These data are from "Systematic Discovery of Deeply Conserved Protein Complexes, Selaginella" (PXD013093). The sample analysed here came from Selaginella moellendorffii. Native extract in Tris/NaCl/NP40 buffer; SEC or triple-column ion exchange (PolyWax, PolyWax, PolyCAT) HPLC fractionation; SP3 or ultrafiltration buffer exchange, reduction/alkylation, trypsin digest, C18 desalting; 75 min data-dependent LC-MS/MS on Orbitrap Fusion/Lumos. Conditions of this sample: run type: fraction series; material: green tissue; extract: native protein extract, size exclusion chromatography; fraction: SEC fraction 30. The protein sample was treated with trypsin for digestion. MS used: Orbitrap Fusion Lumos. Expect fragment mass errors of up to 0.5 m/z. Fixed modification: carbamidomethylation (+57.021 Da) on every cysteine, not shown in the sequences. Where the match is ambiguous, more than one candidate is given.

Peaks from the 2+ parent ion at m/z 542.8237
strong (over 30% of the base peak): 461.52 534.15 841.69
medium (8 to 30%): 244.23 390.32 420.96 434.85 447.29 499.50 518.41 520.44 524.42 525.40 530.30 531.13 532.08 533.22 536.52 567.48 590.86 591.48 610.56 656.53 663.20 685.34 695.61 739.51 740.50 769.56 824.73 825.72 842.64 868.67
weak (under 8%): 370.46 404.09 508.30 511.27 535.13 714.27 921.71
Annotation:
ion	m/z
y2	244.23
b3	390.32
y7-H2O^2	404.09
y8^2	461.52
b4	518.41
p-H2O^2	534.15
y5	567.48
y6	695.61
y7	824.73
y7 M+1	825.72
b7	841.69
b7 M+1	842.64
Best hit: YPEKPLLPK - near certain, 99%
Theoretical neutral mass: 1083.6328 Da
Error: +0.0 ppm
Explained intensity: 54%
Backbone bonds with an ion: 5 of 8
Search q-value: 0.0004
Residues the ladder does not order: P5-L7, P8-K9